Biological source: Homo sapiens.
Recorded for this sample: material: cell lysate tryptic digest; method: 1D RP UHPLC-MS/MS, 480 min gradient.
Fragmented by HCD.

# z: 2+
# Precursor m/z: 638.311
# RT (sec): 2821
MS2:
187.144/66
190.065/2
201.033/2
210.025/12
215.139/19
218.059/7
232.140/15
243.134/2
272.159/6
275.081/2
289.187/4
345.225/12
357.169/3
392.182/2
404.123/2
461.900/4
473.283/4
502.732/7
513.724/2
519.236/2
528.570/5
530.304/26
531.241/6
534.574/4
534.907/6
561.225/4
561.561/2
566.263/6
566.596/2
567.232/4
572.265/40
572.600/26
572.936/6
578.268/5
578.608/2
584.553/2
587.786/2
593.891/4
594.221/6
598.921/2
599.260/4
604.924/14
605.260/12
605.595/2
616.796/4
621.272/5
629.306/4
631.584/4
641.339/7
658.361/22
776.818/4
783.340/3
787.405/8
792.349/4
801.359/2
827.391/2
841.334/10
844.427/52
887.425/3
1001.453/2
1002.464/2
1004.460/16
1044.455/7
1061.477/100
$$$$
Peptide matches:
1. TLGC(+57.02)GEQGQLGR | very strong, 99%
Chemical formula: C50H86N18O19S
Calculated monoisotopic mass: 1274.6037 Da
Backbone bonds with an ion: 10 of 11
Taxon: Homo sapiens
Measured neutral mass: 1274.607 Da
Residues the ladder does not order: G11-R12
Marked peaks:
ion	m/z
y10	1061.477
a2	187.144
y8	844.427
y5	530.304
y6	658.361
b2	215.139
y9	1004.460
y2	232.140
y3	345.225
y7	787.405
y9 2+	502.732
y6-NH3	641.339
internal GC(+57.02)	218.059
y10-NH3	1044.455
y10 2+	531.241
b3	272.159
y4	473.283
parent-H2O 2+	629.306
internal GC(+57.02)-CO	190.065
y11 2+	587.786
internal GC(+57.02)G	275.081
internal GC(+57.02)GE	404.123